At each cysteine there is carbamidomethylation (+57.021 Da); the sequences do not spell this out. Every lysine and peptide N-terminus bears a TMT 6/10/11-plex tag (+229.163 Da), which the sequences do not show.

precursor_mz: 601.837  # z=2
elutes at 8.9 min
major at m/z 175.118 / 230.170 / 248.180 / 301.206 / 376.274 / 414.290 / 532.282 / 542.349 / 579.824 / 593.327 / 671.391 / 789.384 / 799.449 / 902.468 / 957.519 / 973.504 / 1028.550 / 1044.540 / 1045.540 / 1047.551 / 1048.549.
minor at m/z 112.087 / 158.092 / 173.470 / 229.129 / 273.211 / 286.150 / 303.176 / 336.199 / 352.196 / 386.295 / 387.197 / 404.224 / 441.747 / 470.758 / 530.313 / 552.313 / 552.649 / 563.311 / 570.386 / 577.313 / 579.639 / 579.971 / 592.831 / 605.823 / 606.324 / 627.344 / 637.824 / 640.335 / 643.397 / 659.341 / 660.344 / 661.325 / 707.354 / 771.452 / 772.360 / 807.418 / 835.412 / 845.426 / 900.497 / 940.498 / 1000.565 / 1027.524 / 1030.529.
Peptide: ALQEQTGAR, probability 99%
Modifications: only the fixed ones; Formula: C47[13C]4H88N15[15N]O17; Monoisotopic mass: 1201.6618 Da; Share of listed intensity explained: 47%; Protein: Putative SCP160 protein (CTHT_0044100, G0S906); Species: Chaetomium thermophilum; Residues the ladder does not order: none
Ion assignments:
112.087: immonium R-NH3
158.092: y1-NH3
175.118: y1
229.129: y2-NH3
230.170: whole tag
273.211: a1
286.150: y3-NH3
301.206: b1
303.176: y3
386.295: a2
387.197: y4-NH3
404.224: y4
414.290: b2
532.282: y5
542.349: b3
592.831: prec-H2O²⁺
593.327: prec-NH3²⁺
643.397: a4
661.325: y6
671.391: b4
771.452: a5
772.360: y7-NH3
789.384: y7
799.449: b5
900.497: b6
902.468: y8
940.498: b7-NH3
957.519: b7
1000.565: a8
1028.550: b8

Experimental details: Material from Thermochaetoides thermophila was analysed. Sample details: strain: CGMCC 3.17990; material: mycelium; medium: CCM medium; time: 3 days growth; temperature: 30, 50 and 55 °C mixed in one TMT set; fraction: 14. Peptides were generated by digestion with trypsin. Recorded with HCD fragmentation (instrument: Q Exactive Plus).